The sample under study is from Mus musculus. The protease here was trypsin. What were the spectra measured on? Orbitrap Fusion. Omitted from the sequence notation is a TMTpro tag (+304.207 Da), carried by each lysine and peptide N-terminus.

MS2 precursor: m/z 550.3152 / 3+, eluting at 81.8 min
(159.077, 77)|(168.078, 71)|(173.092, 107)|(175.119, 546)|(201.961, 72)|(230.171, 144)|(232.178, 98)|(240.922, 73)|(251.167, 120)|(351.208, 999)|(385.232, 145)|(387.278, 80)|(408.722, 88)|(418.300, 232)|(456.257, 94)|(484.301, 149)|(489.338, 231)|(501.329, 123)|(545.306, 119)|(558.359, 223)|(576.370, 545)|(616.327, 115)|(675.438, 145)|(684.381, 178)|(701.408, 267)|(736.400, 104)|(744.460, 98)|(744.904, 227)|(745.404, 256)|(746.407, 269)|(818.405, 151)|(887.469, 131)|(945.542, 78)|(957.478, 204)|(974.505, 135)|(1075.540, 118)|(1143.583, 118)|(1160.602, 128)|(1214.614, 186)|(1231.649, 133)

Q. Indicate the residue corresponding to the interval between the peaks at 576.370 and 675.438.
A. The gap equals 99.068 and corresponds to valine (V), which has a residue mass of 99.068.

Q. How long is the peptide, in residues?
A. 13 residues in total.

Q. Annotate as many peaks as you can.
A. AS internal (159.08), y1 (175.12), y4++ (251.17), y6++ (351.21), y3-NH3 (385.23), y7++ (408.72), b1 (418.30), EVAR internal (456.26), y4-NH3 (484.30), b2 (489.34), y4 (501.33), b3-H2O (558.36), b3 (576.37), y12++ (616.33), b4 (675.44), y6-NH3 (684.38), y6 (701.41), b5-H2O (744.46), y8 (887.47), y9-NH3 (957.48), y9 (974.51), y11-NH3 (1143.58), y11 (1160.60), y12-NH3 (1214.61), y12 (1231.65)

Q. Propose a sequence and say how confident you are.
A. LASVSADAEVARR
Estimated probability: 0.99
Could also be: none

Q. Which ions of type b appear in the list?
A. b1, b2, b3 and b4.

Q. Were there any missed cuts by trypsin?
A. 1, located after R12.

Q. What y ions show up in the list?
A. y1, y4, y6, y7, y8, y9, y11 and y12.

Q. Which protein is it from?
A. Microtubule-associated protein 2 (Map2, P20357), residues 821 to 833.